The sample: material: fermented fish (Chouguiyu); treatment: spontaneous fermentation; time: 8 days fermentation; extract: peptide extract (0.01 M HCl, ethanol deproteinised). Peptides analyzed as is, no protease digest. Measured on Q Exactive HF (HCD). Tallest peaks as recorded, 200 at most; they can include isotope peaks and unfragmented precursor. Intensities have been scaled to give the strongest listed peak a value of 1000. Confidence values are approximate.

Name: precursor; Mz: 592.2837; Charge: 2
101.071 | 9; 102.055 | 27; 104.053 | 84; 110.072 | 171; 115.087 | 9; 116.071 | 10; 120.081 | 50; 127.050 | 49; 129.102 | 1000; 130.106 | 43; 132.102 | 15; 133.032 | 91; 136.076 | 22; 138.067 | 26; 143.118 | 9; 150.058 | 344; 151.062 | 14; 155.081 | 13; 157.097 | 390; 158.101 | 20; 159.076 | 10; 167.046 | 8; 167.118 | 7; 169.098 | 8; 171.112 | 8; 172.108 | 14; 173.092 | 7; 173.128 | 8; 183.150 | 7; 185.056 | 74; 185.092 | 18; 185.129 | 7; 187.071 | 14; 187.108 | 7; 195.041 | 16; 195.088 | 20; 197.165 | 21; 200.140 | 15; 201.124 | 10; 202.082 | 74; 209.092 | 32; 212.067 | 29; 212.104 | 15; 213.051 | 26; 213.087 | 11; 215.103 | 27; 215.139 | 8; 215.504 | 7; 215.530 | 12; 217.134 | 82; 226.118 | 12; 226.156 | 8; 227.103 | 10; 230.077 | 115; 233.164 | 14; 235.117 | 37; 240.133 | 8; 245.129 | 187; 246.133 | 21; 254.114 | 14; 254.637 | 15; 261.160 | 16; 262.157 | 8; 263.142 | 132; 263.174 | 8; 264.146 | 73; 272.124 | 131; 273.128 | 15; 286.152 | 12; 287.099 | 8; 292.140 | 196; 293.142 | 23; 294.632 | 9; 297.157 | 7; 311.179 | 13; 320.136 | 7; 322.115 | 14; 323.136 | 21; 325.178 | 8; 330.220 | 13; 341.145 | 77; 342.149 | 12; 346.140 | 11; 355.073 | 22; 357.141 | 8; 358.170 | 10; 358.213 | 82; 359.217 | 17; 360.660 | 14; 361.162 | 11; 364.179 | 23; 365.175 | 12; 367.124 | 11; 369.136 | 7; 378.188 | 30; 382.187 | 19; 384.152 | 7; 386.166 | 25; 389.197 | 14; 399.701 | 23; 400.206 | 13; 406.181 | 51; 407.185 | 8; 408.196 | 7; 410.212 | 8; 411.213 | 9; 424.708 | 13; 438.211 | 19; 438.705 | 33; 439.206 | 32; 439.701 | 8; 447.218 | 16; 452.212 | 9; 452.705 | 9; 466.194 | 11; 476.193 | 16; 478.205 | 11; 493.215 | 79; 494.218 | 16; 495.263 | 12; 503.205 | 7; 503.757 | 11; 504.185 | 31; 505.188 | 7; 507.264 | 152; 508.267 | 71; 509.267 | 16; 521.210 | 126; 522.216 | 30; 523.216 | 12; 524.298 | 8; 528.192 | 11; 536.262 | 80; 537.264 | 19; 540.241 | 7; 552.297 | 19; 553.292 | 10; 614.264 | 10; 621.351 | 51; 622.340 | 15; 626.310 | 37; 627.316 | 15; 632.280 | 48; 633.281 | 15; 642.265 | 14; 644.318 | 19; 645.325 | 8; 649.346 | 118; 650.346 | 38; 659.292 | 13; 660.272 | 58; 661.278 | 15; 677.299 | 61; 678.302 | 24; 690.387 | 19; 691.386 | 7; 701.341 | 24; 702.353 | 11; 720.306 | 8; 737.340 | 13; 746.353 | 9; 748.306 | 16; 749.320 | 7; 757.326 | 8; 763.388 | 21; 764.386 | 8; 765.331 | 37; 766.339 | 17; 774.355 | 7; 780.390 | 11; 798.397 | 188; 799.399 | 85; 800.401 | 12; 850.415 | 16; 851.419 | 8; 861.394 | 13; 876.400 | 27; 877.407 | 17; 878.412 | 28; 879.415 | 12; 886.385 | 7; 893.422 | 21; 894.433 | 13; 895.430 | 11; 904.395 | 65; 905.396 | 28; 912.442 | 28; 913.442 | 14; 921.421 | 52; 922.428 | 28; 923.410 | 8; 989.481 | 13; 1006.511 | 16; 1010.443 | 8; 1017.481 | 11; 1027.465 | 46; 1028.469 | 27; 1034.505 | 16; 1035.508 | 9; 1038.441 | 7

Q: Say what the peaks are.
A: 104.05 imm M, 110.07 imm H, 120.08 imm F, 129.10 a2, 130.11 a2 isotope, 150.06 y1, 151.06 y1 isotope, 155.08 int(PG), 157.10 b2, 158.10 b2 isotope, 187.11 int(VD-CO), 195.09 int(GH), 202.08 int(DN-CO), 212.10 int(NP), 215.10 int(VD), 217.13 int(PF-CO), 230.08 int(DN), 233.16 int(FI-CO), 235.12 int(HP), 245.13 int(PF), 246.13 int(PF) isotope, 254.11 b3-H2O, 261.16 int(FI), 263.14 y2, 272.12 b3, 273.13 b3 isotope, 292.14 int(PGH), 293.14 int(PGH) isotope, 358.17 a4, 358.21 int(PFI), 359.22 int(PFI) isotope, 382.19 int(HPF), 384.15 int(DNPG), 386.17 b4, 399.70 y7^2+, 400.21 y7^2+ isotope, 406.18 int(NPGH), 407.19 int(NPGH) isotope, 410.21 y3, 439.21 int(GHPF), 452.21 b9-H2O^2+, 452.71 b9-NH3^2+, 466.19 b5-NH3, 507.26 y4, 508.27 y4 isotope, 509.27 y4 2nd isotope, 536.26 int(PGHPF), 537.26 int(PGHPF) isotope, 540.24 b6, 644.32 y5, 645.33 y5 isotope, 649.35 int(PGHPFI), 650.35 int(PGHPFI) isotope, 659.29 b7-H2O, 660.27 b7-NH3, 661.28 b7-NH3 isotope, 677.30 b7, 678.30 b7 isotope, 701.34 y6, 746.35 a8, 757.33 b8-NH3, 774.36 b8, 798.40 y7, 799.40 y7 isotope, 800.40 y7 2nd isotope, 893.42 a9, 894.43 a9 isotope, 895.43 a9 2nd isotope, 904.40 b9-NH3, 905.40 b9-NH3 isotope, 912.44 y8, 913.44 y8 isotope, 921.42 b9, 922.43 b9 isotope, 1006.51 a10, 1010.44 y9-NH3, 1017.48 b10-NH3, 1027.47 y9, 1028.47 y9 isotope, 1034.51 b10, 1035.51 b10 isotope

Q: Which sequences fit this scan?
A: GVDNPGHPFIM, probability 0.99

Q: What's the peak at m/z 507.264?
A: The peak at m/z 507.264 is assigned to y4, which represents the last 4 residues (PFIM), charge 1+.